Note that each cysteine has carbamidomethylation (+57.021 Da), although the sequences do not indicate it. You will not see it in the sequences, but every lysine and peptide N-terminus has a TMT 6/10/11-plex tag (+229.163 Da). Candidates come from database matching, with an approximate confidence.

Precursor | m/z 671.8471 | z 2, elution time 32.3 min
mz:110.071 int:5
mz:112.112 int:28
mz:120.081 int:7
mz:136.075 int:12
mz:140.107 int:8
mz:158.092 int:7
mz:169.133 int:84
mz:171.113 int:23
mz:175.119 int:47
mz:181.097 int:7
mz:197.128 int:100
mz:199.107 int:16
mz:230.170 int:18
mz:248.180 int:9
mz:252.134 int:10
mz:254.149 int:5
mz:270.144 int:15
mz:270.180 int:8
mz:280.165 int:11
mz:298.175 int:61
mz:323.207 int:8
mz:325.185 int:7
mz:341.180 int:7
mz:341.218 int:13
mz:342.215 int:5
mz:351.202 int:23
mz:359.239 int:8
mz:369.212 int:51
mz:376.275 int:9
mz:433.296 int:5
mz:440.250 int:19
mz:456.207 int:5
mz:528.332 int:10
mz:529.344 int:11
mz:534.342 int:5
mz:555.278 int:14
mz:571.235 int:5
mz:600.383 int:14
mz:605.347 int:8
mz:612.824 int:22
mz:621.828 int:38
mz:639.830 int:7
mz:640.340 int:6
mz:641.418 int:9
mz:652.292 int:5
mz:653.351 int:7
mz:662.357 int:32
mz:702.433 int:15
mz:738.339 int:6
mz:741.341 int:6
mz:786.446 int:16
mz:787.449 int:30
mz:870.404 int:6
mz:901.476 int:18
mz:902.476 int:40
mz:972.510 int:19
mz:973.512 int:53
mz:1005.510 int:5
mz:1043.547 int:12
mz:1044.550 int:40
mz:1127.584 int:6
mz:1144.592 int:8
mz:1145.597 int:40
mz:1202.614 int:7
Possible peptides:
#1 FIN[Deamidated]EAEAYR [30%]
Observed mass: 1341.680 Da
Explained peaks: 175.119 is y1 | 738.339 is y6 | 605.347 is b3 | 1005.510 is b7 | 158.092 is y1-17 | 120.081 is imm. F | 136.075 is imm. Y | 230.170 is cleaved tag

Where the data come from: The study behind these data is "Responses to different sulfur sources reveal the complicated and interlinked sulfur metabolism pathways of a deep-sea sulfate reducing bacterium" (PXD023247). Organism(s): Oceanidesulfovibrio marinus. Proteins were subjected to digestion with trypsin. Measured on Q Exactive Plus (HCD).